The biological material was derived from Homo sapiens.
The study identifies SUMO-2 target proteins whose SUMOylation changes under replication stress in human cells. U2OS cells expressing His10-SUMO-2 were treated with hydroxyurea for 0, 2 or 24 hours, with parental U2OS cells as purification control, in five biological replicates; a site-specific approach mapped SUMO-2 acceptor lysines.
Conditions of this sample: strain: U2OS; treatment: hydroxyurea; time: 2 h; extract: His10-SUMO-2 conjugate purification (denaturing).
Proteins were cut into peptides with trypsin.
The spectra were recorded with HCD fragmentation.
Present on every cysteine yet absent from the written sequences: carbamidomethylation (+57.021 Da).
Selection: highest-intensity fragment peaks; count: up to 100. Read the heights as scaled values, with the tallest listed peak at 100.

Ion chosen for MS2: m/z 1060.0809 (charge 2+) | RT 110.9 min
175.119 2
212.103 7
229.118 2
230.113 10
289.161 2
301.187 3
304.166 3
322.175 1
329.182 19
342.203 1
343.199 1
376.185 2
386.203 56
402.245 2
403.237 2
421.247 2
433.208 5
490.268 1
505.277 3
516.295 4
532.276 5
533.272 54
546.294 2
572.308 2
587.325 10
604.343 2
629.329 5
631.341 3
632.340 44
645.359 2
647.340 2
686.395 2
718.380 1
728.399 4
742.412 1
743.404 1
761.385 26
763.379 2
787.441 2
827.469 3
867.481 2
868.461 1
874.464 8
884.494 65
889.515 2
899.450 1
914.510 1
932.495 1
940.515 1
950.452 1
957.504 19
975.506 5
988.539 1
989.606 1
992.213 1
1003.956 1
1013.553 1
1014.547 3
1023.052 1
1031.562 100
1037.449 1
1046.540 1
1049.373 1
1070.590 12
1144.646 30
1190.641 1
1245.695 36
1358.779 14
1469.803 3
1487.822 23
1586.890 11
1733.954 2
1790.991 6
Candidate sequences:
  [+43.0058]-SVVGFVELTIFPTVANLNR, probability 99%
PTMs: carbamylation on the N-terminus; Precursor error: -0.0 ppm; Share of listed intensity explained: 90%; Bonds covered: 16 of 18; Protein match: Transcription initiation factor TFIID subunit 2 (TAF2, Q6P1X5); Protein positions: 44-62; Precursor neutral mass: 2118.147 Da; Stretches of unproven order: S1-V2, A15-N16
Labelled peaks: y1 +R at 175.119; y2 +N at 289.161; y3 +L at 402.245; y5 +AN at 587.325; y6 +V at 686.395; y7 +T at 787.441; y8 +P at 884.494; y9 +F at 1031.562; y10 +I at 1144.646; y11 +T at 1245.695; y12 +L at 1358.779; y13 +E at 1487.822; y14 +V at 1586.890; y15 +F at 1733.954; y15++ at 867.481; y16 +G at 1790.991; b2 +[+43.0058]-SV at 230.113; b3 +V at 329.182; b4 +G at 386.203; b5 +F at 533.272; b6 +V at 632.340; b7 +E at 761.385; b8 +L at 874.464; b9 +T at 975.506; y9-H2O at 1013.553; y13-H2O at 1469.803; b2-H2O at 212.103; b9-H2O at 957.504; b10-H2O at 1070.590; a3 at 301.187; a5 at 505.277; a6 at 604.343; internal VE at 229.118; internal VGF at 304.166; internal VEL at 342.203; internal FVE at 376.185; internal GFVE at 433.208